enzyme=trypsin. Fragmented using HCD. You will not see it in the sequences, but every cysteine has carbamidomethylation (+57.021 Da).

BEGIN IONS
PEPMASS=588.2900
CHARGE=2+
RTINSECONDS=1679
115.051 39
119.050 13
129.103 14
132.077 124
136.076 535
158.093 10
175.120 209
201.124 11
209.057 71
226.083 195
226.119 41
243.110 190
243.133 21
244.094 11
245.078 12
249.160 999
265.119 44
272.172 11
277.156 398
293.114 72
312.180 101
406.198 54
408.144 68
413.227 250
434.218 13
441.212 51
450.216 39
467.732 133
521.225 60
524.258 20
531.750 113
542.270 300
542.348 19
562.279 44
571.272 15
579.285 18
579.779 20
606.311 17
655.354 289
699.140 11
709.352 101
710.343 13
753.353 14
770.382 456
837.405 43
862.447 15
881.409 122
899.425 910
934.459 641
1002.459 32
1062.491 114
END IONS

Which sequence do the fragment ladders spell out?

Precursor: m/z 588.2900; charge: 2+; neutral mass: 1174.565 Da.

From a start of water plus a proton (19.018), the y ions read from the C-terminal end:
y1 175.120: +156.102 = R
y2 312.180: +137.060 = H
y3 413.227: +101.047 = T
y4 542.270: +129.043 = E
y5 655.354: +113.084 = L/I
y6 770.382: +115.028 = D
y7 899.425: +129.043 = possibly E
y8 1062.491: +163.066 = Y
Last y -> MH+ (whole peptide): 113.08 = L/I

The b series is read from the N-terminus and starts from a proton (1.007):
b2 277.156: +276.149 = a gap that may be L/I + Y (this step gives no order)
b3 406.198: +129.042 = possibly E
b4 521.225: +115.027 = D

Result: LY<gap 129.042>DLETHR, incomplete where a mass is shown. Leu and Ile weigh the same, so both are written L.

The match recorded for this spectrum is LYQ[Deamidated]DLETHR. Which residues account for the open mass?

129.042 Da is Q[Deamidated], whose residues add up to 129.043.
Total: 1174.562 Da calculated, 1174.565 Da from the precursor.

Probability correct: 99%
Peak assignments: 249.160 = a(2); 899.425 = y(7); 136.076 = immonium Y; 770.382 = y(6); 277.156 = b(2); 542.270 = y(4); 655.354 = y(5); 413.227 = y(3); 175.120 = y(1); 881.409 = y(7)-18; 1062.491 = y(8); 531.750 = y(8)(2+); 312.180 = y(2); 293.114 = int YQ[Deamidated]; 408.144 = int YQ[Deamidated]D; 521.225 = b(4); 406.198 = b(3); 441.212 = y(7)-18(2+); 265.119 = int YQ[Deamidated]-28; 450.216 = y(7)(2+); 243.133 = int LE; 579.779 = p-17(2+); 524.258 = y(4)-18; 579.285 = p-18(2+); 753.353 = y(6)-17; 245.078 = int Q[Deamidated]D; 158.093 = y(1)-17